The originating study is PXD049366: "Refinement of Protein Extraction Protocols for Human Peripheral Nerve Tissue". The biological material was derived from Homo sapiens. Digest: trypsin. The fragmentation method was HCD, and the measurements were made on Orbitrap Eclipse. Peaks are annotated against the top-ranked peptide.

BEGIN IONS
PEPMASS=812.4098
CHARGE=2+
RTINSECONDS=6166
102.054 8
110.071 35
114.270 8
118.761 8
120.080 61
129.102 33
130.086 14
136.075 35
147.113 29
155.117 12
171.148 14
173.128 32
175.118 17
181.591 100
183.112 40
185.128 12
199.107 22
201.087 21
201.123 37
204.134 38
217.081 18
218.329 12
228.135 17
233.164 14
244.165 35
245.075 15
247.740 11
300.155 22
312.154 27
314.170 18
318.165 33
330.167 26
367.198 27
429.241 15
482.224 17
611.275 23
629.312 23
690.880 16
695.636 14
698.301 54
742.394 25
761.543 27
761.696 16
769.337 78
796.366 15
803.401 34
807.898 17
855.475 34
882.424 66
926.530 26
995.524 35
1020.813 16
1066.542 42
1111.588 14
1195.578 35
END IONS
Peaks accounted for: 147.113: y1+ +K, 204.134: y2+ +G, 367.198: y3+ +Y, 482.224: y4+ +D, 611.275: y5+ +E, 698.301: y6+ +S, 769.337: y7+ +A, 882.424: y8+ +L, 1066.542: y10+ +AL, 1195.578: y11+ +E, 201.123: b2+ +LS, 330.167: b3+ +E, 429.241: b4+ +V, 629.312: b6+ +EA, 742.394: b7+ +L, 855.475: b8+ +L, 926.530: b9+ +A, 129.102: y1-H2O+, 130.086: y1-NH3+, 183.112: b2-H2O+, 312.154: b3-H2O+, 995.524: b10-H2O+, 173.128: a2+, 803.401: parent-H2O++, 185.128: int(AL), 201.087: int(EA), 217.081: int(SE), 245.075: int(ED), 300.155: int(VEA), 314.170: int(EAL), 102.054: imm E, 136.075: imm Y
Interpretation: LSEVEALLASEDYGK (99%)
Modified residues: none | Chemical formula: C71H114N16O27 | Cleavages seen: 13 of 14 | Observed mass: 1622.805 Da | Residues the ladder does not order: L1-S2